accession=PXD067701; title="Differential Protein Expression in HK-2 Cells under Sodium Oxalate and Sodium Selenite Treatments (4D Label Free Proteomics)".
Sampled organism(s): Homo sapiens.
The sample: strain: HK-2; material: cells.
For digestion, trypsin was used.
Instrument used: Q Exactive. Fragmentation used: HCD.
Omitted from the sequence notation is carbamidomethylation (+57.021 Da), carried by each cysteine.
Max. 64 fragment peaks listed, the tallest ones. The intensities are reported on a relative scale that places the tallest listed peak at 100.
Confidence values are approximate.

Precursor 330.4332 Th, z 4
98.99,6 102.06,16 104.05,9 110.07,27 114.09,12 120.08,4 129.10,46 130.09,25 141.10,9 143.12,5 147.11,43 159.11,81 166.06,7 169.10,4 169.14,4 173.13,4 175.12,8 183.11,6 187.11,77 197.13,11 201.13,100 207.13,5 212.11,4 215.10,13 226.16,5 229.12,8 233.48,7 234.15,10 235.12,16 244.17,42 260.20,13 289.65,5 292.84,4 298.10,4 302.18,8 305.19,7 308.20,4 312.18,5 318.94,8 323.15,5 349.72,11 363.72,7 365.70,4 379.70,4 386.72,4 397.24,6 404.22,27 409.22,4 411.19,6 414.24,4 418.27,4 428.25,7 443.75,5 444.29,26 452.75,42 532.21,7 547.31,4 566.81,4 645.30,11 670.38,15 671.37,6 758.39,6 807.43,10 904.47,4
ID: SVDLPHCHLIK - secure
Formula: C58H95N17O16S; Calculated monoisotopic mass: 1317.6863 Da; Intensity explained: 64%; Bonds covered: 6 of 10; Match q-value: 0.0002; Observed mass: 1317.704 Da; Cleavage: one end was not made by the enzyme
Interpreted peaks:
immonium H 110.07
y1-H2O 129.10
y1-NH3 130.09
y1 147.11
a2 159.11
b2-H2O 169.10
b2 187.11
internal DL-CO 201.13
internal PH-CO 207.13
internal VD 215.10
internal DL 229.12
internal PH 235.12
y2 260.20
internal HC 298.10
y6++ 404.22
internal CHL 411.19
y7++ 452.75
internal PHCH 532.21
y9++ 566.81
internal PHCHL 645.30
y5 670.38
internal PHCHLI 758.39